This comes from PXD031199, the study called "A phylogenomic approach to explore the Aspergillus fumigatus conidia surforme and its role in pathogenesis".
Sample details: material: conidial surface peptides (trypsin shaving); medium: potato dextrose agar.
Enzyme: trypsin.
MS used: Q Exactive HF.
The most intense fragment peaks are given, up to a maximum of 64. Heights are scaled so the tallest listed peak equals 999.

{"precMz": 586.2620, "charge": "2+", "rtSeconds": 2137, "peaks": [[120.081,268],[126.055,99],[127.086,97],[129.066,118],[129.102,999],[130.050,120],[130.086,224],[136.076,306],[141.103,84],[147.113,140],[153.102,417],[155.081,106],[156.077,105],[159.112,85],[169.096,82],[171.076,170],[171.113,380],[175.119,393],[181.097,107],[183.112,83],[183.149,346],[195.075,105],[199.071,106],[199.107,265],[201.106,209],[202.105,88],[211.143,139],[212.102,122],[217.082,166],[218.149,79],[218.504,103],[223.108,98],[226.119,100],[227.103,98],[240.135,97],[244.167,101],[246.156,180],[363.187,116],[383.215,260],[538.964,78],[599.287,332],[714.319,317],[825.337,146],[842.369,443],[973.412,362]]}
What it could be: {"TPMQDSEHAR": "99%"}
Chemical formula: C46H74N16O18S; Monoisotopic mass: 1170.5088 Da; Bonds covered: 7 of 9; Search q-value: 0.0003; Measured neutral mass: 1170.509 Da; Cleavage: one end was not made by the enzyme; Order not fixed by the main ion series: T1-P2, S6-E7
Matched peaks:
171.113: a2
175.119: y1
181.097: b2-18
199.107: b2
246.156: y2
383.215: y3
599.287: y5
714.319: y6
825.337: y7-17
842.369: y7
973.412: y8